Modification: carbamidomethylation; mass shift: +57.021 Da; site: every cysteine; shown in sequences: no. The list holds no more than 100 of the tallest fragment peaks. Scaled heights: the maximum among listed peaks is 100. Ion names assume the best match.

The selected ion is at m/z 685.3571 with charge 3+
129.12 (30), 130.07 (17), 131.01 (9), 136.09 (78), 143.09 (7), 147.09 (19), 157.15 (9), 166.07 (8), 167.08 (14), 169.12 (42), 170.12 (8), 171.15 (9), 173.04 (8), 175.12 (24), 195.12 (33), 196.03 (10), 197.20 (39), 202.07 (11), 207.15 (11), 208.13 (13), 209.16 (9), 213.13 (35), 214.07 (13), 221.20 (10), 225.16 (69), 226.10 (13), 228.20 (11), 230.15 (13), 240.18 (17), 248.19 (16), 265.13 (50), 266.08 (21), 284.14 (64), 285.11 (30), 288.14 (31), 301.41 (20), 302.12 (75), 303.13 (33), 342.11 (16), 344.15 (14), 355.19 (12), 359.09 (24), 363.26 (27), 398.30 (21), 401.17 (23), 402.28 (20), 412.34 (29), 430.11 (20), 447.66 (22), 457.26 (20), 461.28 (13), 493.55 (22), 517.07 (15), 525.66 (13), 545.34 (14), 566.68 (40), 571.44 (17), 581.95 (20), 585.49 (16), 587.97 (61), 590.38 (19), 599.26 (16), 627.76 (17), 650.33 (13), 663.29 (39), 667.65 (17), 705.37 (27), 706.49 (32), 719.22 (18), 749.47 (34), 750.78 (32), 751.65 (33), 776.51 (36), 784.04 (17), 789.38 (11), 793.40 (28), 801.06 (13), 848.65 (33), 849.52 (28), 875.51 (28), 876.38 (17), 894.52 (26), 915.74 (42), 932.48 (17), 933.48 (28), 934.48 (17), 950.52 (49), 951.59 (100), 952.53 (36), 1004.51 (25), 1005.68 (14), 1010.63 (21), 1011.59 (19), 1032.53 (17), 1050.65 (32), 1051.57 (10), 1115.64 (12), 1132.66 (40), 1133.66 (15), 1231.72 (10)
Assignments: 157.15 y1-H2O; 175.12 y1; 197.20 a2; 207.15 b2-H2O; 225.16 b2; 412.34 b7^2; 566.68 y9^2; 590.38 b10^2; 663.29 y5; 776.51 y6; 875.51 y7; 876.38 y7 13C; 915.74 y15^2; 1004.51 y8; 1005.68 y8 13C; 1032.53 b9-H2O; 1050.65 b9; 1051.57 b9 13C; 1115.64 y9-NH3; 1132.66 y9; 1133.66 y9 13C; 1231.72 y10
Assignment: SHKEFGHVQEVIVQNFR 99%
Chemical formula: C92H140N28O26 | Measured neutral mass: 2053.049 Da | Residues whose order the peaks leave open: S1-H2, K3-H7, V13-F16

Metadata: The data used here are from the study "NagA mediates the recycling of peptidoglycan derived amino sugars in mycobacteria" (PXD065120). Derived from Mycolicibacterium smegmatis. Sample details: material: whole cells; medium: Middlebrook 7H9; time: mid-exponential phase (OD600 0.8); genotype: nagA deletion mutant. Enzyme: trypsin. Analysis was carried out on Orbitrap Fusion. MS2 resolution: low (0.5 m/z tolerance).